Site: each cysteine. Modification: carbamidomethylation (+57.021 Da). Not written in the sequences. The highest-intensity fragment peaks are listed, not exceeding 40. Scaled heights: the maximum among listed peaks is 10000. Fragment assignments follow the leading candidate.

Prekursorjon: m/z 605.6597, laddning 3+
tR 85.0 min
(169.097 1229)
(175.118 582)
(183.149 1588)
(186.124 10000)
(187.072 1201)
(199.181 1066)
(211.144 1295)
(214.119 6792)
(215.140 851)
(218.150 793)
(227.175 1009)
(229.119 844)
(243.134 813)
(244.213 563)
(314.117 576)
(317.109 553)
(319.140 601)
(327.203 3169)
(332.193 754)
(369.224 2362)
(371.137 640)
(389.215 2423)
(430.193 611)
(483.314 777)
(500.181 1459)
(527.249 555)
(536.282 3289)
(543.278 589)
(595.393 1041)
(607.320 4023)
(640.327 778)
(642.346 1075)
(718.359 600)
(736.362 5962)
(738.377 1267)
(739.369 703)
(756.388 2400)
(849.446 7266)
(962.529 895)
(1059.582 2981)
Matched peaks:
186.124 → a2
849.446 → y8
214.119 → b2
736.362 → y7
607.320 → y6
536.282 → y5
327.203 → b3
1059.582 → y10
389.215 → y4
756.388 → b7
183.149 → int PL-CO
211.144 → int PL
738.377 → b7-H2O
642.346 → b6
199.181 → int IL-CO
227.175 → int IL
962.529 → y9
215.140 → int LE-CO
229.119 → int LD
243.134 → int LE
218.150 → y2
332.193 → y3
739.369 → b7-NH3
430.193 → int LDSN
319.140 → int FGN
718.359 → y7-H2O
317.109 → int DSN
Shortlist:
1. NVILDSNPLLEAFGNAK - 0.99
Precursor error: -0.1 ppm | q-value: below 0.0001 | Order not fixed by the main ion series: N1-V2, L4-S6, A16-K17

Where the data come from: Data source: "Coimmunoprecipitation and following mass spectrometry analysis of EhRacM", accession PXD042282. Taxonomy: Entamoeba histolytica HM-1:IMSS. Recorded for this sample: strain: HM-1:IMSS; material: trophozoites; genotype: HA-EhRacM overexpression; treatment: DSP crosslinking; medium: BIS medium; extract: anti-HA co-immunoprecipitation eluate. Proteolysis: trypsin. Which instrument? Orbitrap Fusion Lumos.